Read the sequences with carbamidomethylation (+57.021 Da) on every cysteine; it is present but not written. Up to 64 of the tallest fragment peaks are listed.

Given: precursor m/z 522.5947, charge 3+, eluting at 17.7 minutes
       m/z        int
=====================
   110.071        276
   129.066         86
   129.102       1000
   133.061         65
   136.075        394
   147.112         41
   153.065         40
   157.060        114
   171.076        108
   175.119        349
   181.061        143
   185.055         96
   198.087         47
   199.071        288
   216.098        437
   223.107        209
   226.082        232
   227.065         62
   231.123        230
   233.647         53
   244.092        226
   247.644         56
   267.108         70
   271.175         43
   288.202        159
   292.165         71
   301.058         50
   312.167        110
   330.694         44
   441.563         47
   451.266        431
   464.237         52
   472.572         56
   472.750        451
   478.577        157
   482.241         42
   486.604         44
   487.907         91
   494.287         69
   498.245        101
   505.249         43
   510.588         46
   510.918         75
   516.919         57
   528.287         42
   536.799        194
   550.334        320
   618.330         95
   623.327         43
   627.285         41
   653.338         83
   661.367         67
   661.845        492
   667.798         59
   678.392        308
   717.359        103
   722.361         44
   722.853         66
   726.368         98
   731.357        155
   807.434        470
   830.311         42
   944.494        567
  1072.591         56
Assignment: NESYKHEQVYIR, 99%
Elemental formula: C69H104N20O22; Mass error: -0.7 ppm; Explained intensity: 61%; Protein: Prostatic acid phosphatase (ACP3, P15309); Residues: 94-105; Precursor neutral mass: 1564.762 Da
Peak assignments:
y1 175.119
y2 288.202
y3 451.266
y4 550.334
y5 678.392
y6 807.434
y7 944.494
y7(2+) 472.750
y8 1072.591
y8(2+) 536.799
y9(2+) 618.330
y10(2+) 661.845
y10(3+) 441.563
y11(2+) 726.368
b2 244.092
y2-17 271.175
y5-17 661.367
y7-17(2+) 464.237
y8-17(2+) 528.287
y10-17(2+) 653.338
y11-18(2+) 717.359
b2-18 226.082
b2-17 227.065
a2 216.098
prec-17(3+) 516.919
internal-HE 267.108
internal-YK 292.165
imm(H) 110.071
imm(Y) 136.075

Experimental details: The sample was prepared from Homo sapiens. Recorded for this sample: material: urine; clinical group: healthy; extract: protein fraction (ultrafiltration retentate, digested); fraction: fraction 7-9; method: LC-MS/MS, Q Exactive. For these spectra the fragmentation method was HCD.